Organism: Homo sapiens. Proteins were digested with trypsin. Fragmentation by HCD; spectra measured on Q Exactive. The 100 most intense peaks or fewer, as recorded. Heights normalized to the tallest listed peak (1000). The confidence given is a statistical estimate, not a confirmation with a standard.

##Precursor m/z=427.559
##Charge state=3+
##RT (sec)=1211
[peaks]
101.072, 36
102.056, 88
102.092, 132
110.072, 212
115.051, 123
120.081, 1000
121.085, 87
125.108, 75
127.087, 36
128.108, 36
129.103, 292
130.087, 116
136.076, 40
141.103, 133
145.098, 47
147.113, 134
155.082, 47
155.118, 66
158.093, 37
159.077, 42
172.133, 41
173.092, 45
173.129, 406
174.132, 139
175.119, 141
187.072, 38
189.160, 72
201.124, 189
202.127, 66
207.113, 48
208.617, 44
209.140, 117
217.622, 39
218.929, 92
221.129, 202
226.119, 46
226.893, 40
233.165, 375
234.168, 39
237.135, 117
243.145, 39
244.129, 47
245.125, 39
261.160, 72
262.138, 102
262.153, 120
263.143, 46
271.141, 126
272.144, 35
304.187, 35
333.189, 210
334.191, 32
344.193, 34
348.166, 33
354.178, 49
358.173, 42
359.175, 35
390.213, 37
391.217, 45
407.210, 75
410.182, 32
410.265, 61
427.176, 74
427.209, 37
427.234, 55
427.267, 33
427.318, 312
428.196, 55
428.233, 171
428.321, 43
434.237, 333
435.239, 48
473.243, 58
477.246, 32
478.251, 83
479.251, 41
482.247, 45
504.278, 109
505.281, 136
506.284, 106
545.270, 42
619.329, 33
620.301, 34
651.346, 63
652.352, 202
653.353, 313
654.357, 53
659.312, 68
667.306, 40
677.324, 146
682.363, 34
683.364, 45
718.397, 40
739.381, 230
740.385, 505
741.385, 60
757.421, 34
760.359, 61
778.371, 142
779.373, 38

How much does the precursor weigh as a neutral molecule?
The calculation (m/z − 1.00728) × 3 returns 1279.655 Da.

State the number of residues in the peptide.
Peptide length = 11 residues.

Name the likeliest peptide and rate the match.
{"FLK(gg)TGGETASR": "confident, 99%"}

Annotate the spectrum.
120.081 [imm(F)], 233.165 [a2], 434.237 [y4], 333.189 [y3], 677.324 [y7], 778.371 [y8], 175.119 [y1], 262.153 [y2], 102.056 [imm(E)], 121.085 [imm(F) isotope], 261.160 [b2], 659.312 [y7-H2O], 760.359 [y8-H2O], 435.239 [y4 isotope], 208.617 [y4-H2O^2+], 545.270 [y5-H2O], 245.125 [y2-NH3], 217.622 [y4^2+], 234.168 [a2 isotope], 779.373 [y8 isotope], 158.093 [y1-NH3], 620.301 [y6], 334.191 [y3 isotope]

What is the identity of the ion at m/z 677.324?
At m/z 677.324: y7, corresponding to the last 7 residues (GGETASR), charge 1+.

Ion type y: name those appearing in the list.
y1, y2, y3, y4, y6, y7 and y8.